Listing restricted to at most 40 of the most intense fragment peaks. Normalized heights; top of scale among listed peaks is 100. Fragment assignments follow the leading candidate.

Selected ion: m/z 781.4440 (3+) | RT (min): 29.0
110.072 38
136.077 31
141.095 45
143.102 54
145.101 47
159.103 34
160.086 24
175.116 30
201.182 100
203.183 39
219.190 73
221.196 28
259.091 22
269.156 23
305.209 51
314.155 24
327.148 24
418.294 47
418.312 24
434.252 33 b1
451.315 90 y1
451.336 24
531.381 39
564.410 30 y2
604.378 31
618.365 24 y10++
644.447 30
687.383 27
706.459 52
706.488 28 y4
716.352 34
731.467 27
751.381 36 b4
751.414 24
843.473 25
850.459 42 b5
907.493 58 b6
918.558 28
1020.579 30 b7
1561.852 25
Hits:
* (itraq8)-EGLM(ox)VGISSGANTVAALK(itraq8), probability 99%
Formula: C87[13C]14H176N26[15N]2O32S
Theoretical neutral mass: 2341.3137 Da
Share of listed intensity explained: 25%
Cleavages seen: 9 of 17
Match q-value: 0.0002
Precursor neutral mass: 2341.310 Da
Order taken from the database: G2-M4, S9-V14

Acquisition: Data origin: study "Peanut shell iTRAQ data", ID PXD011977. This sample is of Arachis hypogaea origin. Sample conditions: run type: fraction series; material: shell; extract: high-pH reversed-phase peptide fraction; itraq channels: mixed treatment conditions. Enzyme used for proteolysis: trypsin. What were the spectra measured on? TripleTOF 5600.